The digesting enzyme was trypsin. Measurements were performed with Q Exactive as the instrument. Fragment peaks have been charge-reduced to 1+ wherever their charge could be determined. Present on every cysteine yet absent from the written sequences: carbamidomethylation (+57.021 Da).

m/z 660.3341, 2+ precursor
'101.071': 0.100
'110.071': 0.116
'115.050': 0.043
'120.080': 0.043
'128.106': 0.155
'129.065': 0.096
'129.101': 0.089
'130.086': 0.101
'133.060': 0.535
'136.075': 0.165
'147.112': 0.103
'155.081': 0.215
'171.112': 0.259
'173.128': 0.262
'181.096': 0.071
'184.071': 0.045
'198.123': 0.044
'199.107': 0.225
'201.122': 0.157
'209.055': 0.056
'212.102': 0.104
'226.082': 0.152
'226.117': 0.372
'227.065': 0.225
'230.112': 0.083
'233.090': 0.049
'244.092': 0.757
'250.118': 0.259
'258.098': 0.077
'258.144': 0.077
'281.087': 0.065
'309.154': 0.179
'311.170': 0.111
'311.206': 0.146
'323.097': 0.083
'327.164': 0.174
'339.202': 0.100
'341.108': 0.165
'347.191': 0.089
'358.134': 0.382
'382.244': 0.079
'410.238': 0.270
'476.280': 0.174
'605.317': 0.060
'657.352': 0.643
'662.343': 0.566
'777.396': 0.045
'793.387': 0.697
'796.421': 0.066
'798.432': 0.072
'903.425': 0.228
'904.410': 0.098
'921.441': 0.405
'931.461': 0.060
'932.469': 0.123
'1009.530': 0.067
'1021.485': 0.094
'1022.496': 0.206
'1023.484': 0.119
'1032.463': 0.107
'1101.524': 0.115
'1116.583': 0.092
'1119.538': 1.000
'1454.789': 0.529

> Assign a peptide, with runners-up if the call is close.
1) VTPTQMGETLSR, probability 0.99

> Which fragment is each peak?
476.280 y4 | 605.317 y5 | 662.343 y6 | 793.387 y7 | 921.441 y8 | 1022.496 y9 | 1119.538 y10 | 201.122 b2 | 903.425 y8-H2O | 904.410 y8-NH3 | 1101.524 y10-H2O | 173.128 a2 | 309.154 PTQ-H2O internal | 327.164 PTQ internal | 101.071 Q immonium

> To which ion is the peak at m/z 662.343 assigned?
The annotation at m/z 662.343 is y6, which stands for the last 6 residues (GETLSR), charge 1+.